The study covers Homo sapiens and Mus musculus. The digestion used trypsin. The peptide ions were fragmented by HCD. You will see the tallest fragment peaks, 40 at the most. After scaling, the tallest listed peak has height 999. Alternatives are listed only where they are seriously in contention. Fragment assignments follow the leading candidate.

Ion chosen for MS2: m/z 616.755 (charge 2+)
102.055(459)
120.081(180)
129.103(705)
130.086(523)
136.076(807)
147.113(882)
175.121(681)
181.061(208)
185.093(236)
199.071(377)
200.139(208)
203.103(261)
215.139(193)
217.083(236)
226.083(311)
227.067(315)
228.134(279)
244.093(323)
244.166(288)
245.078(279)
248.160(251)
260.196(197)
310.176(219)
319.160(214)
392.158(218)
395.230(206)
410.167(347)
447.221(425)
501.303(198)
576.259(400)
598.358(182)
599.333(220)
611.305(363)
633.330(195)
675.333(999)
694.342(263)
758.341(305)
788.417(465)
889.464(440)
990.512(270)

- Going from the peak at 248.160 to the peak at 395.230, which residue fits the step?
  The match is phenylalanine (F): gap 147.070, residue mass 147.068.

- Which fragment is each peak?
  a1 = 102.055 | imm. F = 120.081 | y1-18 = 129.103 | y1-17 = 130.086 | y1 = 147.113 | a2 = 217.083 | b2-18 = 227.067 | b2 = 245.078 | y2 = 248.160 | y3 = 395.230 | y5 = 611.305 | y6-64 = 694.342 | y6 = 758.341

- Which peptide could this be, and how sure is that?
  EDTEM[Oxidation]TDFTK
Match confidence: high, 99%
Lower-ranked matches: none in contention

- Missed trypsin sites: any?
  None present.

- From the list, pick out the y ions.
  y1, y2, y3, y5 and y6.

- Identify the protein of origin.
  Serpin I2 (Serpini2, Q9JK88, Mus musculus), residues 196 to 205.